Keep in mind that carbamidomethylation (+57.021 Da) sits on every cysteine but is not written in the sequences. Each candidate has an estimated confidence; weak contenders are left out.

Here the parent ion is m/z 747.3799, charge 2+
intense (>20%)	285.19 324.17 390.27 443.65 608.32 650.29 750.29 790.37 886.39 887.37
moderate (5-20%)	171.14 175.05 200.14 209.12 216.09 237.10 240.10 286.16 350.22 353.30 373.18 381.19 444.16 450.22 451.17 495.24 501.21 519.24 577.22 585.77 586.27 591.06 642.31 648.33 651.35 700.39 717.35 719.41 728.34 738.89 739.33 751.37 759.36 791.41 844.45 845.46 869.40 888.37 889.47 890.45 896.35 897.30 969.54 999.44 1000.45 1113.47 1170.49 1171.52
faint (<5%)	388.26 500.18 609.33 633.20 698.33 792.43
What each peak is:
  886.39 y7
  650.29 y5
  887.37 y7 isotope
  285.19 y2-H2O
  390.27 y3
  443.65 y7++
  608.32 b6
  324.17 b3
  651.35 y5 isotope
  999.44 y8
  519.24 y4
  844.45 b8
  175.05 y1
  1170.49 y10
  739.33 prec-NH3++
  495.24 b5
  717.35 a7
  381.19 b4
  585.77 y10++
  1171.52 y10 isotope
  869.40 y7-NH3
  728.34 b7-NH3
  1000.45 y8 isotope
  353.30 a4
  845.46 b8 isotope
  642.31 y11++
  501.21 y4-H2O
  1113.47 y9
  633.20 y5-NH3
  609.33 b6 isotope
  500.18 y8++
Candidate peptides:
  (pyro)-QVLGNIHVMESQR | confident
Mods: cyclisation to pyroglutamate on the N-terminus
Chemical formula: C63H104N20O20S
Monoisotopic mass: 1492.7456 Da
Mass error: -0.3 ppm
Order taken from the database: Q1-V2, H7-V8, S11-Q12

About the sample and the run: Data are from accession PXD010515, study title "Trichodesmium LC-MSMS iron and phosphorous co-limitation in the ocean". Source organism: Trichodesmium erythraeum IMS101. Experimental condition: strain: IMS101. The protein sample was treated with trypsin for digestion. Recorded on Orbitrap Fusion. Fragment masses are of low resolution, good to about 0.5 m/z.